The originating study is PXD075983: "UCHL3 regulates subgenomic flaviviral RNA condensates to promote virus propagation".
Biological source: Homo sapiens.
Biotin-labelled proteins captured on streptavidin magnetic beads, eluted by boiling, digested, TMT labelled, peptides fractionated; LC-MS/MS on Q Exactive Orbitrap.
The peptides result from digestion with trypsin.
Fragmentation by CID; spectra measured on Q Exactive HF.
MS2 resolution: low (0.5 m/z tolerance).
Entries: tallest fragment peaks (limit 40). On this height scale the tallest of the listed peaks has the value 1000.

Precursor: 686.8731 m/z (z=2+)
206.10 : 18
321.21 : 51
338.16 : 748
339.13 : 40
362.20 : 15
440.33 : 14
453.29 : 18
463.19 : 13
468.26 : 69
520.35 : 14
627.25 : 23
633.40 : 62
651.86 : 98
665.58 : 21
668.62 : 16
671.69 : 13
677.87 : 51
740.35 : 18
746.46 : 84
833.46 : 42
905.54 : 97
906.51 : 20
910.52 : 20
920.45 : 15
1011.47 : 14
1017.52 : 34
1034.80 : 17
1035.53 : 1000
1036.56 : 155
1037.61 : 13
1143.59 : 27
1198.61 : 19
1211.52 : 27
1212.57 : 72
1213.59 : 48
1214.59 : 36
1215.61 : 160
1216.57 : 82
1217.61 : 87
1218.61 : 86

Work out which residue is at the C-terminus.
Arginine, written R.

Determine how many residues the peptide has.
Length: 10 residues.

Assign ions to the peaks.
321.21  y2-17
338.16  y2
362.20  b1
627.25  y5
633.40  b4
677.87  p-18^2
746.46  b5
833.46  b6
1017.52  b8-18
1035.53  b8
1036.56  b8 M+1
1198.61  b9

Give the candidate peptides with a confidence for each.
(tmtpro)-GTGLLSSDYR (confidence 0.99)

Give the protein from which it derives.
Zinc finger CCCH-type antiviral protein 1 (ZC3HAV1, Q7Z2W4), residues 402 to 411.

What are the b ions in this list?
b1, b4, b5, b6, b8 and b9.

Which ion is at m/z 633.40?
The ion b4 gives the peak at m/z 633.40; it corresponds to the first 4 residues (GTGL), charge 1+.